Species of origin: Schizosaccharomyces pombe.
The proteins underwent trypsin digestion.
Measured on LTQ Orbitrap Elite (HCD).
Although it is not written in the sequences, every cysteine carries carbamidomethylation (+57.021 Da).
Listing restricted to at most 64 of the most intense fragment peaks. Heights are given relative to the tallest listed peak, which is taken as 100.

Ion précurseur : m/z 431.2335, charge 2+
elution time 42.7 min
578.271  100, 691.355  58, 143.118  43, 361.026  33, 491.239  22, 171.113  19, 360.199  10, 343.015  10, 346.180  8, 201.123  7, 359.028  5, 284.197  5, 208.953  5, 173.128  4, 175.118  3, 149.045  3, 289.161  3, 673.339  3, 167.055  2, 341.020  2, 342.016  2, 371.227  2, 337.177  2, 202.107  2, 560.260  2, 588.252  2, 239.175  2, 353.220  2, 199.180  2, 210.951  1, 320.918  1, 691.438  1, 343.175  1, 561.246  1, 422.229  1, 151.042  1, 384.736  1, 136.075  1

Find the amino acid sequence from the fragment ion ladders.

A precursor at m/z 431.2335 with charge 2+ means a neutral mass of 860.452 Da.

y ions in order from the C-terminus, measured from water plus a proton (19.018):
y1 175.118: +156.100 = R
y2 289.161: +114.043 = N
y3 360.199: +71.038 = A
y4 491.239: +131.040 = M
y5 578.271: +87.032 = S
y6 691.355: +113.084 = L/I
Subtract the last y ion from the whole peptide (MH+): 170.10 = a gap that fits A + V, or G + L/I (order open)

Reading the b ions from the N-terminus, with a proton (1.007) as the start:
b2 171.113: +170.106 = a gap that fits A + V, or G + L/I (order open)
b3 284.197: +113.084 = L/I
b4 371.227: +87.030 = S

Result: [gap 170.106]LSMANR, incomplete where a mass is shown. Each L may be isoleucine.

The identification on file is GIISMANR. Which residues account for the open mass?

GI accounts for the 170.106 gap (calc. 170.106).
Peptide mass: 860.454 Da (calculated).

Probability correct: 0.99
Assigned peaks: 143.118 (a2), 171.113 (b2), 173.128 (IS-CO internal), 175.118 (y1), 201.123 (IS internal), 284.197 (b3), 289.161 (y2), 337.177 (y6-H2O 2+), 343.175 (y3-NH3), 346.180 (y6 2+), 353.220 (b4-H2O), 360.199 (y3), 371.227 (b4), 422.229 (p-H2O 2+), 491.239 (y4), 560.260 (y5-H2O), 561.246 (y5-NH3), 578.271 (y5), 673.339 (y6-H2O), 691.355 (y6)